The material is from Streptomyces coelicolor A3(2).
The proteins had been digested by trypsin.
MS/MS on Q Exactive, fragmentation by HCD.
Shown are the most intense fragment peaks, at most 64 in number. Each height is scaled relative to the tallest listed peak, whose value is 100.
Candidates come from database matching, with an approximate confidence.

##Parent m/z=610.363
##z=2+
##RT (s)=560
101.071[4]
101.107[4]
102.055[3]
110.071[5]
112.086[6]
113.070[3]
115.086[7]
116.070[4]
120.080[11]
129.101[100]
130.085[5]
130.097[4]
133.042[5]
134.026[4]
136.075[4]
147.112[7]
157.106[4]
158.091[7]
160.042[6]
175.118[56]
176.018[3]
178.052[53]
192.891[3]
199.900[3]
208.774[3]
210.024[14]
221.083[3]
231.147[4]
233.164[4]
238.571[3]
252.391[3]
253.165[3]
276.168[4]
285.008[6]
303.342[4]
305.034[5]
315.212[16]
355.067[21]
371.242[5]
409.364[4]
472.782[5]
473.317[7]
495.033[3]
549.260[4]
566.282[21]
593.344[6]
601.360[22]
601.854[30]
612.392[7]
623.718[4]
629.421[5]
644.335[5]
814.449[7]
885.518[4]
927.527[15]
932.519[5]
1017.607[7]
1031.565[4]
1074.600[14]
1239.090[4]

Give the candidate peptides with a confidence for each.
KFISDRGKIR
Certainty: 99%

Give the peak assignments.
175.118: y1 | 473.317: y4 | 629.421: y5 | 315.212: y5++ | 472.782: y8++ | 276.168: b2 | 932.519: b8 | 157.106: y1-H2O | 158.091: y1-NH3 | 612.392: y5-NH3 | 814.449: y7-NH3 | 927.527: y8-NH3 | 1074.600: y9-NH3 | 371.242: b3-H2O | 101.107: a1 | 601.360: precursor-H2O++ | 601.854: precursor-NH3++ | 112.086: R-NH3 immonium | 120.080: F immonium

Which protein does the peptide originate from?
Small ribosomal subunit protein bS18A (rpsR1, P66470), residues 34 to 43.

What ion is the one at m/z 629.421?
Ion y5 is the peak at m/z 629.421: the last 5 residues (RGKIR), charge 1+.

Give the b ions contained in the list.
b2 and b8.